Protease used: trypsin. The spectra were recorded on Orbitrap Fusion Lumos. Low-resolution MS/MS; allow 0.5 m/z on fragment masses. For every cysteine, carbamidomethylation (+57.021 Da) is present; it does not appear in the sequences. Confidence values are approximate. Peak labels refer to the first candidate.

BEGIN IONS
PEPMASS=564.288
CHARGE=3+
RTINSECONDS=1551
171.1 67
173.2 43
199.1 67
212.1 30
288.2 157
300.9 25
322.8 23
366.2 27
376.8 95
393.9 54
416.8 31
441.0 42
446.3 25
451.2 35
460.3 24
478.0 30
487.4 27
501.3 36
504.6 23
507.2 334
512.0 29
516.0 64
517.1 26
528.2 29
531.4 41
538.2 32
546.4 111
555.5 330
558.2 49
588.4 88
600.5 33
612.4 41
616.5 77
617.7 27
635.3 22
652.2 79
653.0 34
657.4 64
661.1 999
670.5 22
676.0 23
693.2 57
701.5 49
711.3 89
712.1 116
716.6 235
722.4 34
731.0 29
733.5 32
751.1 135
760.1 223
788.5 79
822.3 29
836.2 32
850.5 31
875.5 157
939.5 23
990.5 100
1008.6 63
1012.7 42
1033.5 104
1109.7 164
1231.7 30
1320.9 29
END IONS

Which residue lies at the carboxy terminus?
It is arginine (R).

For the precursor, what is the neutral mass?
With 1.00728 as the proton mass, (m/z − 1.00728) × 3 = 1689.842 Da.

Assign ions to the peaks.
m/z 173.2: b2
m/z 288.2: y2
m/z 460.3: y4
m/z 507.2: y10^2 or y15^3
m/z 531.4: y5
m/z 546.4: y11-H2O^2
m/z 555.5: y11^2
m/z 588.4: y6
m/z 612.4: y12^2
m/z 616.5: b13^2
m/z 661.1: y13^2
m/z 701.5: y7
m/z 711.3: y14^2
m/z 751.1: y15-H2O^2
m/z 760.1: y15^2
m/z 788.5: y8
m/z 875.5: y9
m/z 990.5: b10
m/z 1012.7: y10
m/z 1109.7: y11
m/z 1231.7: b13

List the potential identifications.
ATPTPNPHSSLGAGDLR
Confidence: 99%
Also possible: nothing close

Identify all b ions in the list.
b2, b10 and b13.